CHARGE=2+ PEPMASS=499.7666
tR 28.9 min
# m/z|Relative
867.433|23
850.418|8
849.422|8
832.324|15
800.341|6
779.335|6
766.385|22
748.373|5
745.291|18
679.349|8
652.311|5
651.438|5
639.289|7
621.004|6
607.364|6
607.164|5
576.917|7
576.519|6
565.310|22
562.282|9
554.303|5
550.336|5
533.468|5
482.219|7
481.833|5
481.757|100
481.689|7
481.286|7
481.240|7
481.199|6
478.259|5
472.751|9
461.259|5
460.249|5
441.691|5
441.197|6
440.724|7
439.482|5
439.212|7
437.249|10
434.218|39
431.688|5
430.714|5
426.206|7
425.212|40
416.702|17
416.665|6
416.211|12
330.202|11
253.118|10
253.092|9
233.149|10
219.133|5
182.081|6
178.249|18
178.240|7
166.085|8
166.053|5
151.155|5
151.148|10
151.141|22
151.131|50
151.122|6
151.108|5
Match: SHVLQNSTL (98%)
Molecular formula: C42H71N13O15
Theoretical neutral mass: 997.5193 Da
Share of listed intensity explained: 30%
Backbone bonds with an ion: 5 of 8
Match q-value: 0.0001
Organism: Homo sapiens
Measured neutral mass: 997.519 Da
Marked peaks: 219.133: b4++; 233.149: y2; 416.211: y4-H2O; 425.212: b8-H2O++; 434.218: y4; 437.249: b4; 562.282: y5; 565.310: b5; 679.349: b6; 748.373: b7-H2O; 766.385: b7; 849.422: b8-H2O; 850.418: b8-NH3; 867.433: b8

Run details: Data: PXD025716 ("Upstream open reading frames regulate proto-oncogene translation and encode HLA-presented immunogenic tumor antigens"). The sample under study is from Homo sapiens. Proteolytic digestion was not part of the sample preparation. The peptide ions were fragmented by CID.